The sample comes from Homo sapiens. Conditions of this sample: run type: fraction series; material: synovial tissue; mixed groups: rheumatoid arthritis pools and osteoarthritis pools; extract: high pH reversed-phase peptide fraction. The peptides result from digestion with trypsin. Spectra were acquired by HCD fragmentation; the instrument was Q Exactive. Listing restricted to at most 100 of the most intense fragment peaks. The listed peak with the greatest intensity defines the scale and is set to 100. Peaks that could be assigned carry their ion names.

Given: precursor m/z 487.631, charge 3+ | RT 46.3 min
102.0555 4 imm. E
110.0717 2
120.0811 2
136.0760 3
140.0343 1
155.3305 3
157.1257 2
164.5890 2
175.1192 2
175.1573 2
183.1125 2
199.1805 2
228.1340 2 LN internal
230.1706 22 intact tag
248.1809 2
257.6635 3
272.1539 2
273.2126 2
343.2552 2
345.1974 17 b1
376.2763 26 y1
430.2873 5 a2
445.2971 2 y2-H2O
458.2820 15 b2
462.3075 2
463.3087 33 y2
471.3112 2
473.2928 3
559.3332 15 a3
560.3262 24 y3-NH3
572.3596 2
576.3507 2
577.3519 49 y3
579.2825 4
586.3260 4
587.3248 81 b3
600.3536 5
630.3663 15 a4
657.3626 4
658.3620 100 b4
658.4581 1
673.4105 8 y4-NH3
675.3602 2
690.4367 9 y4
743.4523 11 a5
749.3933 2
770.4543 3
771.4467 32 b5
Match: [TMT6plex]-DLEALLNSK[TMT6plex]
Est. probability: 0.99
PTMs: a TMT 6/10/11-plex tag on the N-terminus and a TMT 6/10/11-plex tag on K9
Elemental formula: C59[13C]8H115N13[15N]2O20
Calculated monoisotopic mass: 1459.8652 Da
Intensity explained: 87%
Cleavages seen: 8 of 8
From protein: Prelamin-A/C (LMNA, P02545)
Measured neutral mass: 1459.871 Da